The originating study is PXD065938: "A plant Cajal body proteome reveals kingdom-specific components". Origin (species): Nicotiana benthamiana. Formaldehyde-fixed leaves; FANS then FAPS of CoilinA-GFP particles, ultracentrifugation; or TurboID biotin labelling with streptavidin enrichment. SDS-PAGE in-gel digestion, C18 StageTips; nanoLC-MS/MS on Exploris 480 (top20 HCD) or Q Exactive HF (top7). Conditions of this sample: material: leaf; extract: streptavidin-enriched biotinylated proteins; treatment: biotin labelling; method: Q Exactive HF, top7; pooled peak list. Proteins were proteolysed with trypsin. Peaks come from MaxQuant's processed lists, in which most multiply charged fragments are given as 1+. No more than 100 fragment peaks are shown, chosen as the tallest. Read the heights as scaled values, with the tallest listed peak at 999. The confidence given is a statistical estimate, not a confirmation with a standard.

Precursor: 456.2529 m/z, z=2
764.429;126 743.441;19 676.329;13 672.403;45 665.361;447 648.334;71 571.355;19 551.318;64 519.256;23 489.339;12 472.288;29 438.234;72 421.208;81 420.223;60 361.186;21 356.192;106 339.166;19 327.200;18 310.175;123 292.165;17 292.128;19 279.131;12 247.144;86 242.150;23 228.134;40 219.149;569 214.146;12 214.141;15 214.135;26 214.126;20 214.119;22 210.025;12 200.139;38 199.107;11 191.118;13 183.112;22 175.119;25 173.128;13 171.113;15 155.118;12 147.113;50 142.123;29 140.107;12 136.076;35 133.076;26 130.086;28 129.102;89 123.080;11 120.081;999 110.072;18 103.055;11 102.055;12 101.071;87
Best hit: FVNLQYK - 0.99
PTMs: none
Formula: C44H66N10O11
Bonds covered: 6 of 6
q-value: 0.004
Order not fixed by the main ion series: none
Peak labels: Imm-Q = 101.07; Imm-F = 120.08; y1-H2O = 129.10; y1-NH3 = 130.09; Imm-Y = 136.08; y1 = 147.11; internal-NL-CO = 200.14; internal-VN = 214.12; a2 = 219.15; internal-NL = 228.13; internal-LQ = 242.15; b2 = 247.14; internal-QY = 292.13; y2-H2O = 292.17; y2 = 310.18; internal-VNL = 327.20; internal-NLQ = 356.19; b3 = 361.19; y3-H2O = 420.22; y3-NH3 = 421.21; y3 = 438.23; internal-NLQY = 519.26; y4 = 551.32; y5-NH3 = 648.33; y5 = 665.36; y6 = 764.43